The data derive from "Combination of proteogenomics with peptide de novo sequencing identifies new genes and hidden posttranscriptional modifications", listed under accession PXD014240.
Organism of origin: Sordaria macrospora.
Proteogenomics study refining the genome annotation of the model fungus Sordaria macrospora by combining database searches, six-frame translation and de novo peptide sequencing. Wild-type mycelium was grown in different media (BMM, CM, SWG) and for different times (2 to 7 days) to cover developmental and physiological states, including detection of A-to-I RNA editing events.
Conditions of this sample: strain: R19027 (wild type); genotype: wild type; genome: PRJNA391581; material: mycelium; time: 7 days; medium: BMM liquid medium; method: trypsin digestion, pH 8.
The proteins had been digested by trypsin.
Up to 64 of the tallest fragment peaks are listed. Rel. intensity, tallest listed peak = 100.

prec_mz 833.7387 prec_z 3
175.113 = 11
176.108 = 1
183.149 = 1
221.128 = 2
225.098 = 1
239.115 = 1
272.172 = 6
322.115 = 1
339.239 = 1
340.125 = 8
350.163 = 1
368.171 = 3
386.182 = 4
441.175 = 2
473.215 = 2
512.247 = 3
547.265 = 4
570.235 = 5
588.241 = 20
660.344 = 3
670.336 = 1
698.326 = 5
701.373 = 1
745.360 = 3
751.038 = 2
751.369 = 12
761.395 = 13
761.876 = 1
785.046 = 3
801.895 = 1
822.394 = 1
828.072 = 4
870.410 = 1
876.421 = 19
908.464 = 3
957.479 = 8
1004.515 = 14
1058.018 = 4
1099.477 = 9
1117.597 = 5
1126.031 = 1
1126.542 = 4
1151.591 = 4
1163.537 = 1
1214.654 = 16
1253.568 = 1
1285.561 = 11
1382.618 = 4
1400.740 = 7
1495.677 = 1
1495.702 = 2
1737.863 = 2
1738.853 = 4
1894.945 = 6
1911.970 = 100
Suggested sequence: FTHSDPREEWPLKDTLAWDR (firm, 99%)
Chemical formula: C113H163N31O34; Explained intensity: 77%; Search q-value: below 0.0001; Precursor neutral mass: 2498.194 Da; Residues the ladder does not order: F1-T2, P6-E9, A17-R20
Peak annotations: 221.128 [a2] | 225.098 [internal HS] | 239.115 [internal TH] | 322.115 [internal HSD-H2O] | 339.239 [internal PLK] | 340.125 [internal HSD] | 368.171 [b3-H2O] | 386.182 [b3] | 441.175 [internal THSD] | 473.215 [b4] | 512.247 [internal PREE] | 547.265 [y4] | 570.235 [b5-H2O] | 588.241 [b5] | 660.344 [y5] | 698.326 [internal PREEW] | 751.038 [y18³⁺] | 761.395 [y6] | 828.072 [parent-NH3³⁺] | 876.421 [y7] | 1004.515 [y8] | 1099.477 [b9] | 1117.597 [y9] | 1214.654 [y10] | 1285.561 [b10] | 1382.618 [b11] | 1400.740 [y11] | 1495.702 [b12] | 1894.945 [y15-NH3] | 1911.970 [y15]